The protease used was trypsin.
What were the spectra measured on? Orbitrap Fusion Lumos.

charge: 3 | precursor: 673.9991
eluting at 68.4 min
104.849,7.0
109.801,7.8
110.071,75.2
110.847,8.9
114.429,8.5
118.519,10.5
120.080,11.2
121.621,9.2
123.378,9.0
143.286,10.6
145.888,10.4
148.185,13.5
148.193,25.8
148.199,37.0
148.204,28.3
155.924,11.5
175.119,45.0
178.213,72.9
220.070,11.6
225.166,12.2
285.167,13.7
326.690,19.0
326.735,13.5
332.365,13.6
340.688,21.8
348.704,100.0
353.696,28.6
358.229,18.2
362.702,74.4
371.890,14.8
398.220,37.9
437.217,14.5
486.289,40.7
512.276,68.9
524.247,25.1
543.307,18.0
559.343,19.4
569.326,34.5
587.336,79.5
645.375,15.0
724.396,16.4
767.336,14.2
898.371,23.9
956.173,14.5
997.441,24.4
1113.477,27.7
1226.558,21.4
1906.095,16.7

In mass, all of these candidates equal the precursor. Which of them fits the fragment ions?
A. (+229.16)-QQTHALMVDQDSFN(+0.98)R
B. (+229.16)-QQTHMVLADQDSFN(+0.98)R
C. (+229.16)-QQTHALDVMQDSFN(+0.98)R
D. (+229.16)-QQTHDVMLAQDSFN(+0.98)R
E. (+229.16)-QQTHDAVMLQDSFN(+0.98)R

C, that is, (+229.16)-QQTHALDVMQDSFN(+0.98)R. Per candidate, the matched b and y ions number 10 for A, 9 for B, 13 for C, 9 for D and 9 for E.

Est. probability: 0.98
Peak labels: 175.119 y1, 437.217 y3, 524.247 y4, 767.336 y6, 898.371 y7, 997.441 y8, 358.229 b1, 486.289 b2, 587.336 b3, 724.396 b4, 362.702 b4^2, 398.220 b5^2, 512.276 b7^2, 569.326 b3-H2O, 353.696 b4-H2O^2, 559.343 a3, 110.071 immonium H, 120.080 immonium F